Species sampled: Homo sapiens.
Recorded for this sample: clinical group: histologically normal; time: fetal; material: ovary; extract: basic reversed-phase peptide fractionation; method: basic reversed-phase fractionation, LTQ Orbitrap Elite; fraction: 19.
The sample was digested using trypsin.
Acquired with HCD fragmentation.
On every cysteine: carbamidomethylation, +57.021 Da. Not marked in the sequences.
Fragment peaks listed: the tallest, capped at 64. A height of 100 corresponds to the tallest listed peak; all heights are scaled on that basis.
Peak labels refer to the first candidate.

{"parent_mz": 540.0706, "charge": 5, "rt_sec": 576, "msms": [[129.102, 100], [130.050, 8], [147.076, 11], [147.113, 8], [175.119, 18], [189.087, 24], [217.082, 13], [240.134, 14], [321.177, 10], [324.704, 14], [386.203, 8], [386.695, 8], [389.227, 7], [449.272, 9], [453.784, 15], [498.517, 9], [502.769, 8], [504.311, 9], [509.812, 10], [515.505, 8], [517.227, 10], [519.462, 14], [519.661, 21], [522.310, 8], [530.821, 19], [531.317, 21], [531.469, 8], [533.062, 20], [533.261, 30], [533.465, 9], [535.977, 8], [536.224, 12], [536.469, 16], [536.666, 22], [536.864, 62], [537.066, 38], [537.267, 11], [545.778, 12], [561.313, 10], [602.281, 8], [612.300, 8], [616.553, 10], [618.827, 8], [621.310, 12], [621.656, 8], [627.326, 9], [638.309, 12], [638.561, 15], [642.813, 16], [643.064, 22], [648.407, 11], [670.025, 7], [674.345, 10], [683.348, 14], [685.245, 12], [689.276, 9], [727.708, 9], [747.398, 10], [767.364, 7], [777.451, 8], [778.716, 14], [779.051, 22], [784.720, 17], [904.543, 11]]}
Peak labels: 147.113 is y1+ +K | 321.177 is y3+ +SS | 449.272 is y4+ +K | 648.407 is y6+ +AK | 324.704 is y6++ | 777.451 is y7+ +E | 389.227 is y7++ | 561.313 is y10++ +SEK | 618.827 is y11++ +D | 683.348 is y12++ +E | 747.398 is y13++ +K | 627.326 is y16+++ +EEK | 670.025 is y17+++ +K | 784.720 is y21+++ | 517.227 is b5+ | 689.276 is b7+ +GD | 602.281 is b11++ | 129.102 is y1-H2O+ | 674.345 is y12-H2O++ | 536.469 is p-H2O^5 | 536.666 is p-NH3^5 | 536.864 is p-NH3^5 M+1 | 537.066 is p-NH3^5 M+2 | 537.267 is p-NH3^5 M+3
Likeliest peptide: KSEGDGDKEEKKEDSEKEAKKSSK [0.99]
Chemical formula: C109H186N32O47
Mass error: +0.7 ppm
Share of listed intensity explained: 45%
Cleavages seen: 13 of 23
Source protein: Serrate RNA effector molecule homolog (SRRT, Q9BXP5)
Stretches of unproven order: K1-E3, G4-D5, G6-D7, E9-K11, S15-K17, A19-K20